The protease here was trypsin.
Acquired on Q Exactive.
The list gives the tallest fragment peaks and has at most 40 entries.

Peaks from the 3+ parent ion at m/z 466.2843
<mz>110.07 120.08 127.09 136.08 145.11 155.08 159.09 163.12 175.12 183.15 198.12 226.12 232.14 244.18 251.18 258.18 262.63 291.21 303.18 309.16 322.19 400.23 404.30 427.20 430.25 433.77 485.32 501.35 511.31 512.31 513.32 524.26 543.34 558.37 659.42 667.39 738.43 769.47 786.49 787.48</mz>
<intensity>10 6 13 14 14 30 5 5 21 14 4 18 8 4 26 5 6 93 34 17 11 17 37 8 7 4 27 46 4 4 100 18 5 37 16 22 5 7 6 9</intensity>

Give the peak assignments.
291.21 y1+ +K[iTRAQ4plex]; 404.30 y2+ +I; 501.35 y3+ +P; 251.18 y3++; 558.37 y4+ +G; 659.42 y5+ +T; 787.48 y7+ +GA; 232.14 b1+ +[iTRAQ4plex]-S; 303.18 b2+ +A; 400.23 b3+ +P; 513.32 b4+ +I; 667.39 b6+ +PG; 738.43 b7+ +A; 769.47 y7-H2O+; 433.77 y8-H2O++; 485.32 a4+; 127.09 internal PG-CO; 155.08 internal PG; 226.12 internal PGA; 145.11 tag ion

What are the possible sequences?
[iTRAQ4plex]-SAPIPGATGPIK[iTRAQ4plex] [0.99]

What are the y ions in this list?
y1, y2, y3, y4, y5 and y7.

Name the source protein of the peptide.
Uncharacterized protein NG8 (NG8, O70357), residues 72 to 83; it is shared, with other genes numbering 1.